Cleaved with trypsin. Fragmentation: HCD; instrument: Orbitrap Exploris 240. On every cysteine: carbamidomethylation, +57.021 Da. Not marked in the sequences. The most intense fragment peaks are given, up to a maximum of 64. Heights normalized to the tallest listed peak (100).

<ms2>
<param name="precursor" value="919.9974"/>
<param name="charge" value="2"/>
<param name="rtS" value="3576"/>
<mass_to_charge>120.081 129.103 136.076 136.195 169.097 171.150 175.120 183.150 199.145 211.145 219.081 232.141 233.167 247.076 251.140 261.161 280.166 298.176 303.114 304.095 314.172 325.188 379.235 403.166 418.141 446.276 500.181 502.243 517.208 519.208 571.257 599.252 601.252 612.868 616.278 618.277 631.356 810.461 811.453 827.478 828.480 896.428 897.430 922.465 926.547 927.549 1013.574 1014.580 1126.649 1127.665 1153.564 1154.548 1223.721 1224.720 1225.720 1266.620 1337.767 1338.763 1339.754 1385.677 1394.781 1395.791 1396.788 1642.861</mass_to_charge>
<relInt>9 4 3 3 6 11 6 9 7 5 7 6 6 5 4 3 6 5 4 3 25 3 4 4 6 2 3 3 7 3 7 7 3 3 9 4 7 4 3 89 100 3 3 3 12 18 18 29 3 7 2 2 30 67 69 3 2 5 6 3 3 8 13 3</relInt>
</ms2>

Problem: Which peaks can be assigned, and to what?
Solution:
175.120: y(1)
232.141: y(2)
446.276: y(4)
631.356: y(7)
827.478: y(9)
926.547: y(10)
1013.574: y(11)
1223.721: y(13)
1337.767: y(14)
1394.781: y(15)
199.145: b(2)
314.172: b(3)
502.243: b(5)
616.278: b(6)
810.461: y(9)-NH3
599.252: b(6)-NH3
896.428: b(9)-NH3
171.150: a(2)
280.166: internal-PLS-H2O
298.176: internal-PLS
303.114: internal-MGN
325.188: internal-NPL
403.166: internal-VDMG
418.141: internal-DMGN
897.430: b(9)-NH3 isotope

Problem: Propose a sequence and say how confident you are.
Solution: VVDMGNPLSVPVGGATLGR
Posterior probability: 99%

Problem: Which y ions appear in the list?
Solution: y1, y2, y4, y7, y9, y10, y11, y13, y14 and y15.